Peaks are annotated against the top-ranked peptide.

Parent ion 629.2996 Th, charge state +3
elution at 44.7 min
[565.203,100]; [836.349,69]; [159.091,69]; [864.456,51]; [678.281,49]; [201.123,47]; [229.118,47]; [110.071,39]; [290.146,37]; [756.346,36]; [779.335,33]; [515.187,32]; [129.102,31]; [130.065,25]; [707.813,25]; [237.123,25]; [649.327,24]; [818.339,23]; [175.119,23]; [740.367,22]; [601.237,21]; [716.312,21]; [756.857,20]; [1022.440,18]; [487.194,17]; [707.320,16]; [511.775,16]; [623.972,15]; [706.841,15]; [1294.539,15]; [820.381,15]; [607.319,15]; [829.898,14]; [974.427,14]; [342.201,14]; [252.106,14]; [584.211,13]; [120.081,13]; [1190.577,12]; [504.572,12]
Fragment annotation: 565.203 is y4, 836.349 is y7, 159.091 is imm W, 864.456 is b8, 678.281 is y5, 201.123 is a2, 229.118 is b2, 110.071 is imm H, 290.146 is y2, 779.335 is y6, 818.339 is y7-18, 175.119 is y1, 716.312 is y12(2+), 1022.440 is y8, 1294.539 is y11, 820.381 is y14-18(2+), 342.201 is b3, 1190.577 is b11-18
Shortlist:
1. VEILHSGQWGTIC(cam)DDR [confident]
Modified residues: carbamidomethylation on C13; Calculated mass: 1884.8788 Da; Precursor mass error: -1.0 ppm; Intensity explained: 61%; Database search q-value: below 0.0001; Observed mass: 1884.877 Da; Order not fixed by the main ion series: V1-E2, S6-Q8, C13-D14

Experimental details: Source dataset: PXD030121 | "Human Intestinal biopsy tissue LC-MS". The sample under study is from Homo sapiens. Sample conditions: material: colon biopsy tissue; clinical group: severe ulcerative colitis; treatment: none (no infliximab history). The peptides result from digestion with trypsin. Acquisition: HCD on Orbitrap Exploris 480.